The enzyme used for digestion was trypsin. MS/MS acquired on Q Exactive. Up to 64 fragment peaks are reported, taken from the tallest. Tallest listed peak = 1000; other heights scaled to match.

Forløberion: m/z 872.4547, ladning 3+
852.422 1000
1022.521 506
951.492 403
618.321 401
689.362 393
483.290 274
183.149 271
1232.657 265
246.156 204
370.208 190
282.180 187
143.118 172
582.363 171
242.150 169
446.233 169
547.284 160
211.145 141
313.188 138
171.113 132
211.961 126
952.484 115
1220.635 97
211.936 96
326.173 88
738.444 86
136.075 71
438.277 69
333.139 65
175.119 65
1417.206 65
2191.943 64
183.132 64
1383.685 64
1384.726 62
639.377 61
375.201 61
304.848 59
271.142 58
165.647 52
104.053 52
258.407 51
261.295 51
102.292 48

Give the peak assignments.
y(1) (175.119), y(2) (246.156), y(3) (375.201), y(4) (446.233), y(5) (547.284), y(6) (618.321), y(7) (689.362), y(8) (852.422), y(9) (951.492), y(10) (1022.521), y(12) (1232.657), b(2) (171.113), b(3) (242.150), b(4) (313.188), b(5) (370.208), b(6) (483.290), b(7) (582.363), b(8) (639.377), b(9) (738.444), b(15) (1383.685), a(2) (143.118), PL-28 internal (183.149), PL internal (211.145), PLA internal (282.180), DPL internal (326.173), immonium M (104.053), immonium Y (136.075)

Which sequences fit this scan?
* AVAAGIVGVQVDGMDPLAVYAATAEAR [firm]

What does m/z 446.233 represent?
m/z 446.233, ion y(4), the last 4 residues (AEAR), charge 1+.